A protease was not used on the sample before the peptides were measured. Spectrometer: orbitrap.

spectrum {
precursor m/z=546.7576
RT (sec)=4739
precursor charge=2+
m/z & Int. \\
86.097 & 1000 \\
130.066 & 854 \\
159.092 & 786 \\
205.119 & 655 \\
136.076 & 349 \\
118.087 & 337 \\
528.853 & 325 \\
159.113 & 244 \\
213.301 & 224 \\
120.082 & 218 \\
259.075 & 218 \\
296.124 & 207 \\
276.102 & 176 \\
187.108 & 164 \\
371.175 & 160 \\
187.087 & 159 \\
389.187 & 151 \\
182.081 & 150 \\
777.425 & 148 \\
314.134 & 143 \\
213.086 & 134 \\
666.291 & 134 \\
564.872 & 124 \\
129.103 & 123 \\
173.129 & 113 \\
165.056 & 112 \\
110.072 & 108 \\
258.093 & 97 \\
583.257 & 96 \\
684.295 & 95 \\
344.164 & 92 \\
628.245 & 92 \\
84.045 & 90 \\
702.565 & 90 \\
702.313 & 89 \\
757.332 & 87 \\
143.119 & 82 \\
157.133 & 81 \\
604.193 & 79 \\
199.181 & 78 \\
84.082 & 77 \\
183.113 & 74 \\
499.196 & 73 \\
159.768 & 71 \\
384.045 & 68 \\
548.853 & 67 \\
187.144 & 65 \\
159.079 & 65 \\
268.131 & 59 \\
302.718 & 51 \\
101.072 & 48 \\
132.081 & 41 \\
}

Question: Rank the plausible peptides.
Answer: QM[Oxidation]LPDTWSV, probability 0.99

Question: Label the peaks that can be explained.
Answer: y1+ +V = 118.087, y2+ +S = 205.119, b2+ +QM[Oxidation] = 276.102, b3+ +L = 389.187, b6+ +PDT = 702.313, y2-H2O+ = 187.108, b2-H2O+ = 258.093, b2-NH3+ = 259.075, b3-H2O+ = 371.175, b5-H2O+ = 583.257, a1+ = 101.072, internal PD = 213.086, internal PDT-H2O = 296.124, internal PDT = 314.134, imm. Q-NH3 = 84.045, imm. L/I = 86.097, imm. W = 159.092

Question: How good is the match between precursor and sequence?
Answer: The calculated m/z equals 546.7551; accordingly, the error equals +4.5 ppm.